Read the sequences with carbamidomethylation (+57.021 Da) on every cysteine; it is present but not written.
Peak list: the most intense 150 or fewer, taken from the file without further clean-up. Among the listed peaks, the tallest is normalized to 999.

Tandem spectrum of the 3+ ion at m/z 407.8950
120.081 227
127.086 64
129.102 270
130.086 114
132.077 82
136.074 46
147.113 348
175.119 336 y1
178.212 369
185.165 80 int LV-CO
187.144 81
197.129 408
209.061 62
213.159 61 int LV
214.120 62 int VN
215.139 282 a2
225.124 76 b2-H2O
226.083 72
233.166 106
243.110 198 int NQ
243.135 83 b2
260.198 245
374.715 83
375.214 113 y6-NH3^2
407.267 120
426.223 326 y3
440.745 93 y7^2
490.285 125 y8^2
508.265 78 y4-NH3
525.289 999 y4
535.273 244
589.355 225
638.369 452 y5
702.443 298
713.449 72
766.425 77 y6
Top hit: ELVNQIVNHR (0.99)
PTMs: none
Formula: C52H88N18O16
Monoisotopic mass: 1220.6626 Da
Mass error: +0.5 ppm
Intensity explained: 49%
Bonds covered: 7 of 9
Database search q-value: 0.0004
Order taken from the database: E1-L2, N8-H9

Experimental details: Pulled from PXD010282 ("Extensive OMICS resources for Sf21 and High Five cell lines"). The study covers Spodoptera frugiperda and Trichoplusia ni. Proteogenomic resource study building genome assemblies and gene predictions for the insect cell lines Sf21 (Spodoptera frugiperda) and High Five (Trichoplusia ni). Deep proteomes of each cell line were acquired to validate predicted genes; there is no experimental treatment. Sample details: strain: High Five; material: cells; extract: tryptic peptides, high pH reversed-phase prefractionated; method: MaxQuant Andromeda peak list, HCD FTMS. Enzymatic digestion was performed using trypsin. Fragment peaks have been charge-reduced to 1+ wherever their charge could be determined.